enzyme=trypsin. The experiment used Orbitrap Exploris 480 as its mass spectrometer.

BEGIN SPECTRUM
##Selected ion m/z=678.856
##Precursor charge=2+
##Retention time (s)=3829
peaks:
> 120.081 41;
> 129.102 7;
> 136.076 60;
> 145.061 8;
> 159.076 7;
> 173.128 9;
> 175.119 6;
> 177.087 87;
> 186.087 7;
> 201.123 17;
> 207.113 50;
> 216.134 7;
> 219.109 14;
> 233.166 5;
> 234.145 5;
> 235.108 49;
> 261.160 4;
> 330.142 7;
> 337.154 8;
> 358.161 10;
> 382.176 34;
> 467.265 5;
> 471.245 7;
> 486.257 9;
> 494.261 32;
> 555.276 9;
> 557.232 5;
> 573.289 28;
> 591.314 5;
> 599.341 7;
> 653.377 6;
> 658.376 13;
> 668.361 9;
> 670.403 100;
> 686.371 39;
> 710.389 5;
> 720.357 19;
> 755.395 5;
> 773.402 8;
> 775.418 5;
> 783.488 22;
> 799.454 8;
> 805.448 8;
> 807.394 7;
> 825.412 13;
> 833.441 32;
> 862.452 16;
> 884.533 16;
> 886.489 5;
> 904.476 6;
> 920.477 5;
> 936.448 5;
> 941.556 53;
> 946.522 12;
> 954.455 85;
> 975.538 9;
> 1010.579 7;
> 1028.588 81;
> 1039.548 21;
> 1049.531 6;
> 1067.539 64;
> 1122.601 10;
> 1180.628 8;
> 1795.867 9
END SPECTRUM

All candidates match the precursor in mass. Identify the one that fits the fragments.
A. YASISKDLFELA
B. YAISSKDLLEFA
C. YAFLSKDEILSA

The peptide is YAFLSKDEILSA (C). How many b and y ions does each candidate match? 2 for A, 2 for B and 12 for C.

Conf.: very strong, 99%
Assigned peaks: immonium F = 120.081, immonium Y = 136.076, y2-H2O = 159.076, int(LS-CO) = 173.128, y2 = 177.087, int(LS) = 201.123, a2 = 207.113, int(SK) = 216.134, int(FL-CO) = 233.166, b2 = 235.108, int(FL) = 261.160, int(DEI) = 358.161, b3 = 382.176, int(DEIL) = 471.245, int(KDEI) = 486.257, b6 = 710.389, y7 = 775.418, b7-H2O = 807.394, b7 = 825.412, y8 = 862.452, b8-H2O = 936.448, b8 = 954.455, y9 = 975.538, a9 = 1039.548, b9-H2O = 1049.531, b9 = 1067.539, y10 = 1122.601, b10 = 1180.628